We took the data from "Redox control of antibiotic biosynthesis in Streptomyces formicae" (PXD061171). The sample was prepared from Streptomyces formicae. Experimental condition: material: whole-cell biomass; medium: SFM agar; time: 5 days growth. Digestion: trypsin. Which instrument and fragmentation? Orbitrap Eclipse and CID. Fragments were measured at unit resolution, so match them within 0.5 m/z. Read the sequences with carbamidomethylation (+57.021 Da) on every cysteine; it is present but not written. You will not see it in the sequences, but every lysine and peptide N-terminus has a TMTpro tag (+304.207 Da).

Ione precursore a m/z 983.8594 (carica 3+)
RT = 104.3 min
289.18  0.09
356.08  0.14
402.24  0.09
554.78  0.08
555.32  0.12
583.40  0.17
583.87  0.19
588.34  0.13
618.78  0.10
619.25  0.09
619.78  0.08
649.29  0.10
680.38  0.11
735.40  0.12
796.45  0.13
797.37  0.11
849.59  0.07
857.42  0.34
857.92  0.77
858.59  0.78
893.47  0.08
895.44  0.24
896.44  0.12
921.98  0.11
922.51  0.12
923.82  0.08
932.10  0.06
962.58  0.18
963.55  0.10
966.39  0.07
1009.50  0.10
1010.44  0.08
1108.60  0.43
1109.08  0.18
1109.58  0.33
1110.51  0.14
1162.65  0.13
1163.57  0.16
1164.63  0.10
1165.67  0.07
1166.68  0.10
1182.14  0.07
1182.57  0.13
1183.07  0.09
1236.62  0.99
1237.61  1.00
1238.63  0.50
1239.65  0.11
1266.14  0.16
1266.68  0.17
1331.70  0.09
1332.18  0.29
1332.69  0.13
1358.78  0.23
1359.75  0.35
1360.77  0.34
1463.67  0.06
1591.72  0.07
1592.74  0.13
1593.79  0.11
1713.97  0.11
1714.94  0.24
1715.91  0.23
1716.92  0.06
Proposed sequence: TDGAFVNVGAPEEPVSLNLFSVIGGR
Confidence in the match: 99%
Precursor error: -0.2 ppm; Share of listed intensity explained: 42%; Order not shown by the fragments: T1-A4, P11-E13, P14-V15, S16-L17, N18-L19, S21-V22, G25-R26
Fragment annotation:
289.18  0.09 <y3>
356.08  0.14 <n/a>
402.24  0.09 <y4>
554.78  0.08 <b8^2>
555.32  0.12 <n/a>
583.40  0.17 <b9^2>
583.87  0.19 <n/a>
588.34  0.13 <y6>
618.78  0.10 <n/a>
619.25  0.09 <n/a>
619.78  0.08 <n/a>
649.29  0.10 <b4>
680.38  0.11 <y13^2>
735.40  0.12 <y7>
796.45  0.13 <b5>
797.37  0.11 <n/a>
849.59  0.07 <n/a>
857.42  0.34 <n/a>
857.92  0.77 <y16^2>
858.59  0.78 <n/a>
893.47  0.08 <y17^2>
895.44  0.24 <b6>
896.44  0.12 <b6+i>
921.98  0.11 <y18^2>
922.51  0.12 <n/a>
923.82  0.08 <n/a>
932.10  0.06 <n/a>
962.58  0.18 <y9>
963.55  0.10 <y9+i>
966.39  0.07 <n/a>
1009.50  0.10 <b7>
1010.44  0.08 <b7+i>
1108.60  0.43 <b8>
1109.08  0.18 <n/a>
1109.58  0.33 <n/a>
1110.51  0.14 <n/a>
1162.65  0.13 <y11>
1163.57  0.16 <n/a>
1164.63  0.10 <n/a>
1165.67  0.07 <n/a>
1166.68  0.10 <n/a>
1182.14  0.07 <n/a>
1182.57  0.13 <n/a>
1183.07  0.09 <n/a>
1236.62  0.99 <b10>
1237.61  1.00 <n/a>
1238.63  0.50 <n/a>
1239.65  0.11 <n/a>
1266.14  0.16 <n/a>
1266.68  0.17 <n/a>
1331.70  0.09 <b23^2>
1332.18  0.29 <n/a>
1332.69  0.13 <n/a>
1358.78  0.23 <y13>
1359.75  0.35 <b24^2>
1360.77  0.34 <n/a>
1463.67  0.06 <n/a>
1591.72  0.07 <b13>
1592.74  0.13 <n/a>
1593.79  0.11 <n/a>
1713.97  0.11 <y16>
1714.94  0.24 <n/a>
1715.91  0.23 <n/a>
1716.92  0.06 <n/a>